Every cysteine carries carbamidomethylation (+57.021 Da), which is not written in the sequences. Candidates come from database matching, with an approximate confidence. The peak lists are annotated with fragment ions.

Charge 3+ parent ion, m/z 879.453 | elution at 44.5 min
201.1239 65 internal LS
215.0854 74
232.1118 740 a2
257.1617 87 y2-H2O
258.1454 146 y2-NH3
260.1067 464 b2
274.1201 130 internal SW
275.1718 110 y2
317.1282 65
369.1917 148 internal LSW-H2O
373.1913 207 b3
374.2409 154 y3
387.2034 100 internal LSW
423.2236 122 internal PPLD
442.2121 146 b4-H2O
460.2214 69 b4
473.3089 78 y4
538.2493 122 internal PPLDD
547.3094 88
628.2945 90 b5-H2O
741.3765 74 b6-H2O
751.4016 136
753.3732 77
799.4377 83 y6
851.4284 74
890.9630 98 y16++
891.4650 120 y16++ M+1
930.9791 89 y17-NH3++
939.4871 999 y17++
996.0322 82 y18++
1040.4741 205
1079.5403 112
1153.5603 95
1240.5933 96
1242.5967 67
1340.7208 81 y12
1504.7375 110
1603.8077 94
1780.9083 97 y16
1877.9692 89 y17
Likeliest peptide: CVLSWLPPLDDGGAKIDYYVVQK
Probability: 99%
Mods: only the fixed ones
Formula: C122H186N28O35S
Calculated monoisotopic mass: 2635.3356 Da
Bonds covered: 11 of 22
Order not shown by the fragments: C1-V2, P8-D11, G12-D17, Q22-K23

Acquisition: Sampled organism(s): Sus scrofa domesticus. Conditions of this sample: material: decellularized heart extracellular matrix hydrogel. The peptides result from digestion with trypsin. Mass spectrometer Q Exactive HF, fragmentation HCD.